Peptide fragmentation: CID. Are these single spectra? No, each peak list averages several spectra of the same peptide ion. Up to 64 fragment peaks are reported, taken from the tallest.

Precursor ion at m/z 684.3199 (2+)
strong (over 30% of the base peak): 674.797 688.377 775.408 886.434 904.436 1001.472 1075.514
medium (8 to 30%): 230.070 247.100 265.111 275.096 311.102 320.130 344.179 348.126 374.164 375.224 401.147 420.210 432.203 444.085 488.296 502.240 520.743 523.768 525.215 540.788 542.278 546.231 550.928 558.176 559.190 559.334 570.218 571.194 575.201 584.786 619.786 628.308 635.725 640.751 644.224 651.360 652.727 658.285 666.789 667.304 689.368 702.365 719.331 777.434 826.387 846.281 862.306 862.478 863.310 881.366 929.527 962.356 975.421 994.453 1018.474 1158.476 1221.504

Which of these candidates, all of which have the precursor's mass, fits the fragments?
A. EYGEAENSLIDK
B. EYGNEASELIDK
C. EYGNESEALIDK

Answer: C
Ion types: b and y; matched: 7 for A, 8 for B and 10 for C.

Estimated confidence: 0.99
Fragment annotation: a2 (265.111) | b2-H2O (275.096) | y3 (375.224) | y4 (488.296) | y5 (559.334) | b5-H2O (575.201) | y11²⁺ (619.786) | y6 (688.377) | y6 13C (689.368) | y7 (775.408) | b8-H2O (862.306) | b8-NH3 (863.310) | y8-H2O (886.434) | y8 (904.436) | y9-NH3 (1001.472) | y9 (1018.474) | y10 (1075.514) | b11 (1221.504)